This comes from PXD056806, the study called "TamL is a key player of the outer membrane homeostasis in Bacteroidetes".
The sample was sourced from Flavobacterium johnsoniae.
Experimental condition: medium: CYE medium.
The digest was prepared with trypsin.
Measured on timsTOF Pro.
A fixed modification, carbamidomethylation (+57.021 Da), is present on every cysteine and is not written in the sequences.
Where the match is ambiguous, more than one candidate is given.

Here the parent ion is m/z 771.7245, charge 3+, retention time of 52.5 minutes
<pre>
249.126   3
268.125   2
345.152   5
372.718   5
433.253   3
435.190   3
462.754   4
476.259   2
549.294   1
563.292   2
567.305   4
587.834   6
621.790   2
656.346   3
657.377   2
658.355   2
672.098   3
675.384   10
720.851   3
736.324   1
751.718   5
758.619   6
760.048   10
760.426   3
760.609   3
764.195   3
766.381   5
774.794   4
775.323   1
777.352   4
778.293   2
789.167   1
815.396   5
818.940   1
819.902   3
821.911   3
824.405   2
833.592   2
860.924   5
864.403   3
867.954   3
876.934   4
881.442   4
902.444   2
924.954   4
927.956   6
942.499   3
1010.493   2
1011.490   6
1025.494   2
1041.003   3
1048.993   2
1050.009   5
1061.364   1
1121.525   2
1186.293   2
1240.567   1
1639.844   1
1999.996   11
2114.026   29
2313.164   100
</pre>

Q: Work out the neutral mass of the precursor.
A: Taking the proton mass 1.00728 off the m/z and then multiplying by 3 gives 2312.152 Da.

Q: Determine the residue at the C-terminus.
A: K = lysine.

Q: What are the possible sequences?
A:
* AKNFTLPTSLTEEGQEEYKK (almost certain)

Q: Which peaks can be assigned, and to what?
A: {"567.305": "y4", "824.405": "y6", "881.442": "y7", "1010.493": "y8", "1240.567": "y10", "720.851": "y12²⁺", "819.902": "y14²⁺", "1999.996": "y17", "2114.026": "y18", "675.384": "b6", "587.834": "b11²⁺", "549.294": "y4-H2O", "864.403": "y7-NH3", "1121.525": "y9-H2O", "1048.993": "y18-NH3²⁺", "657.377": "b6-H2O", "658.355": "b6-NH3", "942.499": "b9-H2O", "1011.490": "b18-NH3²⁺", "2313.164": "precursor"}